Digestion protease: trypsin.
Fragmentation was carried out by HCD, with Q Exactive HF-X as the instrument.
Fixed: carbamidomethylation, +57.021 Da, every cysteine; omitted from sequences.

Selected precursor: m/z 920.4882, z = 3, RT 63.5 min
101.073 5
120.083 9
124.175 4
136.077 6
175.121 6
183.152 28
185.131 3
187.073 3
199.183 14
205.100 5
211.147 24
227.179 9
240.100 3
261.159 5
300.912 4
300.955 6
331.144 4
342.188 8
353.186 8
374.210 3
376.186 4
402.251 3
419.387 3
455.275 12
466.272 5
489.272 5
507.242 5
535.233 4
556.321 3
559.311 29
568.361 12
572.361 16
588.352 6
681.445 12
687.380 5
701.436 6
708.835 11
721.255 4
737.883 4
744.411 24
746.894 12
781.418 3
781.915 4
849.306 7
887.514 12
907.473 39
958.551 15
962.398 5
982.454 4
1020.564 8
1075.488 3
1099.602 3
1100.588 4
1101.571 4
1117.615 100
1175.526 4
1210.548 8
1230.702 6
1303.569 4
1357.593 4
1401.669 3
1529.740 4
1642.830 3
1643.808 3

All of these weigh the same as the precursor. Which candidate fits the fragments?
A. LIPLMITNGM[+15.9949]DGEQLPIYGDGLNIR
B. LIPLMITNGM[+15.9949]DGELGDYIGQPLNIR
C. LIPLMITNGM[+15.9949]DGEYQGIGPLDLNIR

Which one? A, LIPLMITNGM[+15.9949]DGEQLPIYGDGLNIR. The b and y ion matches total 17 for A, 7 for B and 7 for C.

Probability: 98%
Fragment ions: 175.121 y1; 402.251 y3; 572.361 y5; 687.380 y6; 744.411 y7; 907.473 y8; 1020.564 y9; 1117.615 y10; 559.311 y10²⁺; 1230.702 y11; 227.179 b2; 568.361 b5; 681.445 b6; 1100.588 b10; 1401.669 b13; 1529.740 b14; 1642.830 b15; 1099.602 y10-H2O; 199.183 a2; 183.152 IP-CO internal; 187.073 GE internal; 211.147 IP internal; 342.188 PLM internal; 374.210 PIY internal; 455.275 IPLM internal; 556.321 PLMIT internal; 101.073 imm(Q); 136.077 imm(Y)